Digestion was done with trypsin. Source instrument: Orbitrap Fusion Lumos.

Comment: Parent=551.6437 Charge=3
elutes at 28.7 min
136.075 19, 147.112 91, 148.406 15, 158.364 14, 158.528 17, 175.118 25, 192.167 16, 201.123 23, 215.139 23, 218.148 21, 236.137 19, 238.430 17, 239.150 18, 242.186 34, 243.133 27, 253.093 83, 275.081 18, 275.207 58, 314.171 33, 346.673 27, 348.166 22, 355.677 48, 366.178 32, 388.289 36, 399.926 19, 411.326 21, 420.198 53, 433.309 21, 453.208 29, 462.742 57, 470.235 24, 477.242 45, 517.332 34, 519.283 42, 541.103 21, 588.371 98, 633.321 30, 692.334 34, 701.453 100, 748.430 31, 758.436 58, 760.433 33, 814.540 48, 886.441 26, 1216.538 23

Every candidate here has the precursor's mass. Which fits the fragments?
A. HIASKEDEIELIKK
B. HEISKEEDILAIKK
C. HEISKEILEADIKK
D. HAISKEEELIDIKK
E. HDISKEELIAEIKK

HDISKEELIAEIKK (E). Ion matches (b and y): 5 for A, 5 for B, 5 for C, 5 for D and 14 for E.

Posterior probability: 0.99
Matched peaks:
147.112	y1
275.207	y2
388.289	y3
517.332	y4
588.371	y5
701.453	y6
814.540	y7
758.436	y13(2+)
253.093	b2
366.178	b3
453.208	b4
355.677	b6(2+)
420.198	b7(2+)
633.321	b11(2+)
348.166	b3-18
692.334	b6-18
346.673	b6-18(2+)
201.123	IS internal
215.139	EL-28 internal
242.186	IK internal
243.133	EL internal
314.171	IAE internal